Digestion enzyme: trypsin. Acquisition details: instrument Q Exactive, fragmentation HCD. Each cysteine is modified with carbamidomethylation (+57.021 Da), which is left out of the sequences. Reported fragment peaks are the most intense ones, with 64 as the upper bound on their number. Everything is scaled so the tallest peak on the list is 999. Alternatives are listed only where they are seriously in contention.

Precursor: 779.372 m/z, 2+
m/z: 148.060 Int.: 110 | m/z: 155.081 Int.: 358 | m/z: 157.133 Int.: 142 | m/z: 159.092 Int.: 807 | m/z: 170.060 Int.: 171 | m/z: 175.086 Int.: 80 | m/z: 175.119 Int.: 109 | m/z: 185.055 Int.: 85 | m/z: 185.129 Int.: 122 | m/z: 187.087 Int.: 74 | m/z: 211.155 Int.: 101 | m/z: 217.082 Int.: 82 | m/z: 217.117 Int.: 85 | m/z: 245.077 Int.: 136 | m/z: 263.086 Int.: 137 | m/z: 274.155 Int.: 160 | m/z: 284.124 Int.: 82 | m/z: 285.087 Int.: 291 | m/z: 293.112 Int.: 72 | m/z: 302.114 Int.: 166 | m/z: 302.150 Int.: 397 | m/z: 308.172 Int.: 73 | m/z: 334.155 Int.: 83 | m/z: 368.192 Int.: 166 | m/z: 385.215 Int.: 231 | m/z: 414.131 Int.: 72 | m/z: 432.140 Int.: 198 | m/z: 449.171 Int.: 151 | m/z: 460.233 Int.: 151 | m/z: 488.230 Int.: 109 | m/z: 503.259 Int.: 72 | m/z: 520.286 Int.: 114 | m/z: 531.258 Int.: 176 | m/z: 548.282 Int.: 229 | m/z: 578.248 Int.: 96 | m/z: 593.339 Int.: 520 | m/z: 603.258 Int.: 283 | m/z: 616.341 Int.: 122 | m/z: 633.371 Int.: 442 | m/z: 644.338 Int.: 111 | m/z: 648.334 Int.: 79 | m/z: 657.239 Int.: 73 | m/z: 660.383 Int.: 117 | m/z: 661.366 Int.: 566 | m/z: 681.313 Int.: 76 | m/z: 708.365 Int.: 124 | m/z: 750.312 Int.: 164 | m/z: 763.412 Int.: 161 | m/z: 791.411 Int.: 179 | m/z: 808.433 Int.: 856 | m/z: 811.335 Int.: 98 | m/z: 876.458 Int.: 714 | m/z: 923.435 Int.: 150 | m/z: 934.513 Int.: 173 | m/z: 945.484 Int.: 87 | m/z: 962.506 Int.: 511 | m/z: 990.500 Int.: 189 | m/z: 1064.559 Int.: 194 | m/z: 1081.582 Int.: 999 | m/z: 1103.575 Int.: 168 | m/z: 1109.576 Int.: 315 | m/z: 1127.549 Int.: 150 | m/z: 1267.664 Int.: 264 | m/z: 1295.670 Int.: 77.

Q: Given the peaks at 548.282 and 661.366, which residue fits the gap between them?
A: Peak-to-peak difference 113.084; matches leucine or isoleucine (L/I), residue mass 113.084.

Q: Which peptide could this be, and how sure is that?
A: RVEYLFPGFWDE
Confidence in the match: confident

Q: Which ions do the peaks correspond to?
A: 148.060 (y1+), 263.086 (y2+), 449.171 (y3+), 750.312 (y6+), 385.215 (b3+), 548.282 (b4+), 661.366 (b5+), 808.433 (b6+), 962.506 (b8+), 1109.576 (b9+), 1295.670 (b10+), 648.334 (b10++), 245.077 (y2-H2O+), 368.192 (b3-NH3+), 531.258 (b4-NH3+), 644.338 (b5-NH3+), 791.411 (b6-NH3+), 945.484 (b8-NH3+), 520.286 (a4+), 633.371 (a5+), 934.513 (a8+), 1081.582 (a9+), 1267.664 (a10+), 302.150 (internal-FPG), 488.230 (internal-PGFW), 603.258 (internal-PGFWD), 159.092 (imm. W)